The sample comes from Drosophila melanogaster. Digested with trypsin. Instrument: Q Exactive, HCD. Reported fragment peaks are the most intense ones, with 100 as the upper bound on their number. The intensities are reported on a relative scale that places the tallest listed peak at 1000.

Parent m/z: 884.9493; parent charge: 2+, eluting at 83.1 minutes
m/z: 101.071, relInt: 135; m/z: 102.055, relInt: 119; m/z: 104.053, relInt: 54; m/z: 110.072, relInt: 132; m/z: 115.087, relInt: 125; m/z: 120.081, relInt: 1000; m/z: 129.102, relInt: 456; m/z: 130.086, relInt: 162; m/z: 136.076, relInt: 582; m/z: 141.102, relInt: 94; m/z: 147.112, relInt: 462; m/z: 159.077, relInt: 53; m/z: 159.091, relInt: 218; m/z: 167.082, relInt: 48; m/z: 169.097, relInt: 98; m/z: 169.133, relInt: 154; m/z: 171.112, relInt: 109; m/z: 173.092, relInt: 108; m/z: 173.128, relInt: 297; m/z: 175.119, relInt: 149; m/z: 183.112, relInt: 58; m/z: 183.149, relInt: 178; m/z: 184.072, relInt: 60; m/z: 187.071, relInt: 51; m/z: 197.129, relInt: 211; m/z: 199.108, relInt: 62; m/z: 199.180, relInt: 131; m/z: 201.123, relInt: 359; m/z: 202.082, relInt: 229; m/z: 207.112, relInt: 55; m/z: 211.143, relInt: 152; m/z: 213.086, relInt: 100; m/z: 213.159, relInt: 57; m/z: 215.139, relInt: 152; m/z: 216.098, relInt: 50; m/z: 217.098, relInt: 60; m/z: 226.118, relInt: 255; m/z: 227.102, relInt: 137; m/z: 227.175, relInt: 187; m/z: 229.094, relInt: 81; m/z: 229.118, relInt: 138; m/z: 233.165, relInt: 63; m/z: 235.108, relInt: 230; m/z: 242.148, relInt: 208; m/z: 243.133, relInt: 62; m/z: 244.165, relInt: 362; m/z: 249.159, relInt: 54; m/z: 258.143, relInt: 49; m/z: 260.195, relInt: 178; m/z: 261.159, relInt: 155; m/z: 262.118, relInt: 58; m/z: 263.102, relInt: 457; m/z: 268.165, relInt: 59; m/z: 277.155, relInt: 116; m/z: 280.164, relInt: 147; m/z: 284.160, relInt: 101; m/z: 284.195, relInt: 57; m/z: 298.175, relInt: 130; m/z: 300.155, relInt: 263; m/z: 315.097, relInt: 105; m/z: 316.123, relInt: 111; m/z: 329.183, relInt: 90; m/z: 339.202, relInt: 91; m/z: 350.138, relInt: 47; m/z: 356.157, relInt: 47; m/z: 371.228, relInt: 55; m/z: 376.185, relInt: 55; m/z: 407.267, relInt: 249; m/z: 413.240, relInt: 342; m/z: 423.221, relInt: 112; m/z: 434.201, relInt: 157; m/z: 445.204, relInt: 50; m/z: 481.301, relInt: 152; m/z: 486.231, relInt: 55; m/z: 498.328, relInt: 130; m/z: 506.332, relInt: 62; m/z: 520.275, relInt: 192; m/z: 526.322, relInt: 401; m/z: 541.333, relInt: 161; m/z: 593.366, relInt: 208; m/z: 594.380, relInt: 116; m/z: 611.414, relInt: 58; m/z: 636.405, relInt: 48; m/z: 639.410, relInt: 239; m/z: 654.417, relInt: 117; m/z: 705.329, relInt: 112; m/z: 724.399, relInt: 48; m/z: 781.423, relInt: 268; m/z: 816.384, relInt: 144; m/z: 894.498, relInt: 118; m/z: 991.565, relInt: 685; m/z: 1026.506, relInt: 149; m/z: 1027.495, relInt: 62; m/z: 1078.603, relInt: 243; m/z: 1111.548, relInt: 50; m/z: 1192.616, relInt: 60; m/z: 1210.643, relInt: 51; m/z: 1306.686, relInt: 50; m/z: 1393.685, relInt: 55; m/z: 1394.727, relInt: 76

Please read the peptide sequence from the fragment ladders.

The uncharged mass of the precursor at m/z 884.9493 (2+) is 1767.884 Da.

In the y series, reading runs from the C-terminus and begins at water plus a proton (19.018):
y1 147.112: +128.094 = K
y2 260.195: +113.083 = L/I
y3 407.267: +147.072 = F
y4 506.332: +99.065 = V
y5 593.366: +87.034 = S
y6 724.399: +131.033 = M
y7 781.423: +57.024 = G
y8 894.498: +113.075 = L/I
y9 991.565: +97.067 = P
y10 1078.603: +87.038 = S
y12 1306.686: +228.083 = maybe M + P, or N + N; order not shown
From the last y ion to the intact peptide (MH+): 462.21 = a gap, not read here

b ions, from the N-terminus, starting at a proton (1.007):
b2 263.102: +262.095 = maybe D + F, or M + M; order not shown
b3 376.185: +113.083 = L/I

Across the two ladders, b 376.185 to the complement of y 1306.686: 87.03 = S

These singly charged ions give only part of the sequence: <gap 262.095>LS<gap 228.083>SPLGMSVFLK. Each L may be isoleucine.

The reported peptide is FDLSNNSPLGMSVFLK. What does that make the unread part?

The gap of 262.095 is FD, calculated 262.095.
The gap of 228.083 is NN, calculated 228.086.
Its calculated mass is 1767.887 Da, and the precursor gives 1767.884.

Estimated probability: 0.99
Matched peaks:
| m/z | ion |
|---|---|
| 104.053 | imm(M) |
| 120.081 | imm(F) |
| 129.102 | y1-H2O |
| 130.086 | y1-NH3 |
| 147.112 | y1 |
| 235.108 | a2 |
| 260.195 | y2 |
| 263.102 | b2 |
| 268.165 | internal PLG |
| 280.164 | internal SPL-H2O |
| 298.175 | internal SPL |
| 316.123 | internal SNN |
| 376.185 | b3 |
| 407.267 | y3 |
| 445.204 | b4-H2O |
| 506.332 | y4 |
| 593.366 | y5 |
| 724.399 | y6 |
| 781.423 | y7 |
| 894.498 | y8 |
| 991.565 | y9 |
| 1027.495 | b10-H2O |
| 1078.603 | y10 |
| 1192.616 | y11 |
| 1306.686 | y12 |